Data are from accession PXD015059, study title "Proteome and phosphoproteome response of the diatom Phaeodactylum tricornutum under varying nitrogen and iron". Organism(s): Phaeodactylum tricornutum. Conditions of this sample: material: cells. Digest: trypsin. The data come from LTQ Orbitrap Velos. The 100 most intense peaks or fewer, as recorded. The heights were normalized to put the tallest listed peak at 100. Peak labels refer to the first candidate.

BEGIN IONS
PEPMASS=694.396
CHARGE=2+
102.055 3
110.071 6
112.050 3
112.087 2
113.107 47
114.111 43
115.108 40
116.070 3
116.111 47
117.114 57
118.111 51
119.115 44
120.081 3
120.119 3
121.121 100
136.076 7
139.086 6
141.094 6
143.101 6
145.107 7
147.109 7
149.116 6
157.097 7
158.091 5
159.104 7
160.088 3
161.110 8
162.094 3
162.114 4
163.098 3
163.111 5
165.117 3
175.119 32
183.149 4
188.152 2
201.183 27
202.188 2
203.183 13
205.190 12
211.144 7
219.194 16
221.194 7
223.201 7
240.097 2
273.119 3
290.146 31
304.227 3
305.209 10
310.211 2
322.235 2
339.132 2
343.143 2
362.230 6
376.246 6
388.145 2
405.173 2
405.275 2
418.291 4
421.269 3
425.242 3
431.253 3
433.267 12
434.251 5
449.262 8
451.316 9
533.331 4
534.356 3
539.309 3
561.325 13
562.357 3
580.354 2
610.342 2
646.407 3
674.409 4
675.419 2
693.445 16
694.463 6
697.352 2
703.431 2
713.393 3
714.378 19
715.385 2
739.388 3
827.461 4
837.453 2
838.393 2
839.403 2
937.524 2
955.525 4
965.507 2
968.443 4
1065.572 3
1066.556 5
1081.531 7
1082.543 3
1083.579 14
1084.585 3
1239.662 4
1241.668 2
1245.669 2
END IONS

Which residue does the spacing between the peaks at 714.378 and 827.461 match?
Between the peaks lies a gap of 113.083, matching leucine or isoleucine (L/I), for which the residue mass is 113.084.

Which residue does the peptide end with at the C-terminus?
Arginine, written R.

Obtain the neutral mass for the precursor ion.
In daltons, 1386.777, from (m/z − 1.00728) × 2.

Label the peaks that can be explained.
imm R-NH3 112.087, reporter ion 113.107, reporter ion 114.111, reporter ion 115.108, reporter ion 116.111, reporter ion 117.114, reporter ion 118.111, reporter ion 119.115, reporter ion 120.119, reporter ion 121.121, y1-NH3 158.091, y1 175.119, y2-NH3 273.119, y2 290.146, int PLV 310.211, y3-NH3 388.145, y3 405.173, a1 405.275, int PLVN(deam) 425.242, b1 433.267, a2 533.331, b2 561.325, b3 674.409, y6-NH3 697.352, y6 714.378, y6 13C 715.385, y7 827.461, y8 955.525

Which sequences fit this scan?
(itraq8)-QQIPLVN(deam)DR
Match confidence: almost certain

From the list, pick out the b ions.
b1, b2 and b3.

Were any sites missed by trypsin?
The peptide contains none.

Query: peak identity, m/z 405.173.
Peak m/z 405.173 -> y3: the last 3 residues (NDR), charge 1+.

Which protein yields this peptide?
Cytochrome b559 subunit alpha (psbE, A0T0A3), residues 62 to 70.